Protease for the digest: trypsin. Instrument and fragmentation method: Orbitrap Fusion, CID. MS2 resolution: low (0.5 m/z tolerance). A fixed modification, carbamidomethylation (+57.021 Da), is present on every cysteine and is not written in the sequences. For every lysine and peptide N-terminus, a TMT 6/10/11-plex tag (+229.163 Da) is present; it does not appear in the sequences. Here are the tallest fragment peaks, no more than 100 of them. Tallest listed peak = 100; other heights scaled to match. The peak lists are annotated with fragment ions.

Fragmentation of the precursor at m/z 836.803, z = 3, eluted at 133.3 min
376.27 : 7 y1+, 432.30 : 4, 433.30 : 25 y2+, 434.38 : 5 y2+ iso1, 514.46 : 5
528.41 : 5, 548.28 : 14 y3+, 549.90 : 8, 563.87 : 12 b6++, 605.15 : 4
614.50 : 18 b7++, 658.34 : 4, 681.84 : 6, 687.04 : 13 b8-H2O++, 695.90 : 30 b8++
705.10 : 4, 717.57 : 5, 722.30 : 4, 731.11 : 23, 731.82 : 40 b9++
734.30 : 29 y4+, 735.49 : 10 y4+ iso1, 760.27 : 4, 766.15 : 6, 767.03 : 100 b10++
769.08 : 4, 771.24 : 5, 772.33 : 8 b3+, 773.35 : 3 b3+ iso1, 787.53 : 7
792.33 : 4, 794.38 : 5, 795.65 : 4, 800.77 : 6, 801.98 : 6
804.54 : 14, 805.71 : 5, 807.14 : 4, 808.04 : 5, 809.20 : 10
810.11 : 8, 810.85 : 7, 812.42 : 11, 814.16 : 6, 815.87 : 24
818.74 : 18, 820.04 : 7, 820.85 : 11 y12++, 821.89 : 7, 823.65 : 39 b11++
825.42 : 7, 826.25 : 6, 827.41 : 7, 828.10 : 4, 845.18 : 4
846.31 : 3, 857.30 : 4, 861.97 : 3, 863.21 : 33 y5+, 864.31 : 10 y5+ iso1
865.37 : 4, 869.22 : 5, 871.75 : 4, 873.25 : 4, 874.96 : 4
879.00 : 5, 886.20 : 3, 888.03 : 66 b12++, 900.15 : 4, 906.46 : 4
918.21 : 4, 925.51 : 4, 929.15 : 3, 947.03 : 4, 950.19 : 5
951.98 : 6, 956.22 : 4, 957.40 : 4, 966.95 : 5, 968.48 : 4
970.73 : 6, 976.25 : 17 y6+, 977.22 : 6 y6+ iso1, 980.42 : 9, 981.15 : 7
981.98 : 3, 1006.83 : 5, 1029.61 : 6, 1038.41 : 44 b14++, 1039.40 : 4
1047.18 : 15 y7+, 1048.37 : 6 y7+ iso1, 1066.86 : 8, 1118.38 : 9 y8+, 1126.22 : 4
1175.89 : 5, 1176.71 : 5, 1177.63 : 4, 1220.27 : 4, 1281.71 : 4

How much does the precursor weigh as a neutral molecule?
Using (m/z − 1.00728) × 3, the mass is 2507.387 Da.

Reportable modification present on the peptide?
No.

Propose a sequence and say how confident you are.
1. KQGPWATYAAIEWDGK (confidence 99%)

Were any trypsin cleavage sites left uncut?
Uncut after K1; total 1.

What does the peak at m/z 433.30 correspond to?
The ion observed at m/z 433.30 is y2+. It represents the last 2 residues (GK), charge 1+.

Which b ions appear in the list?
b3, b6, b7, b8, b9, b10, b11, b12 and b14.